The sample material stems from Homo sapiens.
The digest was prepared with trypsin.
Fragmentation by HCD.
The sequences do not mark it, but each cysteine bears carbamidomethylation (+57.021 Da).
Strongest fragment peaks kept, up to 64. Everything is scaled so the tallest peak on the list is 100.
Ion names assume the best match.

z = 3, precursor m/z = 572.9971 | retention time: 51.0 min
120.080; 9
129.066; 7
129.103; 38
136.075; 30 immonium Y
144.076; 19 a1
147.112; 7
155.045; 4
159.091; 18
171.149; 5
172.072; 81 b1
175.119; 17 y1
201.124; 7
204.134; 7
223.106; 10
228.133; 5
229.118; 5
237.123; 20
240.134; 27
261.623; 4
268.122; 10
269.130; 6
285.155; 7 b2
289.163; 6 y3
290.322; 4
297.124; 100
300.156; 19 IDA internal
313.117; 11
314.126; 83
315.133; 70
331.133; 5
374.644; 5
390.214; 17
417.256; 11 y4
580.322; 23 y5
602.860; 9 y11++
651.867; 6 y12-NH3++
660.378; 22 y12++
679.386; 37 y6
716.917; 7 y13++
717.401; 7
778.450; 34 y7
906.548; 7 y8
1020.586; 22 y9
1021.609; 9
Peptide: (carb)-QIIDAINKVVYKGGR (99%)
Modifications: carbamylation on the N-terminus
Elemental formula: C76H129N23O22
Monoisotopic mass: 1715.9683 Da
Precursor error: +0.7 ppm
Matched intensity: 42%
Backbone bonds with an ion: 12 of 14
Residues the ladder does not order: A5-I6